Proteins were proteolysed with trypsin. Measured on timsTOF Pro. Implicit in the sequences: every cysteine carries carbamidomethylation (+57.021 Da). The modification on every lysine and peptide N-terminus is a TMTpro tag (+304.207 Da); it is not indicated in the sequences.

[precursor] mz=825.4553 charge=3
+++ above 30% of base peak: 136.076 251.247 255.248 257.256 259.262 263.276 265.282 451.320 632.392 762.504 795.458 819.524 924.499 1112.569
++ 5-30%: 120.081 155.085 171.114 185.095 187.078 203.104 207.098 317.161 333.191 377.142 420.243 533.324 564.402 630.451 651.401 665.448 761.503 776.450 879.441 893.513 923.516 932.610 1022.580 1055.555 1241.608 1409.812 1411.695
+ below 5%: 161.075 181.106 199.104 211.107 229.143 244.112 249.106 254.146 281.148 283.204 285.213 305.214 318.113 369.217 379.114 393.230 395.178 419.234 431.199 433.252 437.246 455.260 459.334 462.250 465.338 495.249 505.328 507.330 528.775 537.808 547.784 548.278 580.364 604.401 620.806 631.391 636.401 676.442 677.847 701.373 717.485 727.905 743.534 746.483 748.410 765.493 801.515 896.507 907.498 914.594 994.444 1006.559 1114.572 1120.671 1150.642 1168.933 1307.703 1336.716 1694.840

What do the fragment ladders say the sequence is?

Precursor m/z = 825.4553, charge = 3+, neutral mass = 2473.344 Da.

Starting from water plus a proton (19.018), the y series reads from the C-terminus:
y1 451.320: +432.302 = K(+304.21)
y2 564.402: +113.082 = L/I
y3 665.448: +101.046 = T
y4 762.504: +97.056 = P
y5 819.524: +57.020 = G
y6 932.610: +113.086 = L/I
y8 1120.671: +188.061 = tentatively G + M, or S + T, order unknown
Spacing between the final y ion and MH+: 1353.68 = a gap (residues unknown)

b ladder, read from the N-terminal end, beginning with a proton (1.007):
b1 420.243: +419.236 = D with the terminal +304.21
b2 533.324: +113.081 = L/I
b3 632.392: +99.068 = V
b4 795.458: +163.066 = Y
b5 924.499: +129.041 = E
b7 1112.569: +188.070 = tentatively G + M, or S + T, order unknown
b8 1241.608: +129.039 = E
b10 1411.695: +170.087 = tentatively A + V, or G + L/I, order unknown

Between the cleavages of b 1241.608 and y 1120.671, by the precursor mass: 113.08 = L/I
Between the cleavages of b 1411.695 and y 1120.671, by the precursor mass: 57.01 = G
Between the cleavages of b 1411.695 and y 932.610, by the precursor mass: 131.05 = M

From these steps alone: DLVYE{188.070}ELGMLGPTLK. Leu and Ile weigh the same, so both are written L.

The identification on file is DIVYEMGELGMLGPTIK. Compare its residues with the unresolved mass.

188.070 Da is MG, whose residues add up to 188.062.
Total: 2473.346 Da calculated, 2473.344 Da from the precursor.

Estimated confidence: 0.99
Annotated peaks: 136.076 [imm(Y)], 171.114 [LG internal], 305.214 [cleaved tag], 318.113 [EMG internal], 420.243 [b1], 431.199 [MGEL internal], 451.320 [y1], 505.328 [a2], 533.324 [b2], 564.402 [y2], 604.401 [a3], 632.392 [b3], 665.448 [y3], 762.504 [y4], 795.458 [b4], 801.515 [y5-H2O], 819.524 [y5], 896.507 [a5], 914.594 [y6-H2O], 924.499 [b5], 932.610 [y6], 1112.569 [b7], 1120.671 [y8], 1241.608 [b8], 1411.695 [b10], 1694.840 [b13-H2O]
Further peaks fit a co-eluting peptide: ITGEAFVQFASQELAEK, 3+, precursor 826.12. Ions: 580.364 [y2], 651.401 [y3], 776.450 [b5], 923.516 [b6], 1022.580 [b7], 1150.642 [b8]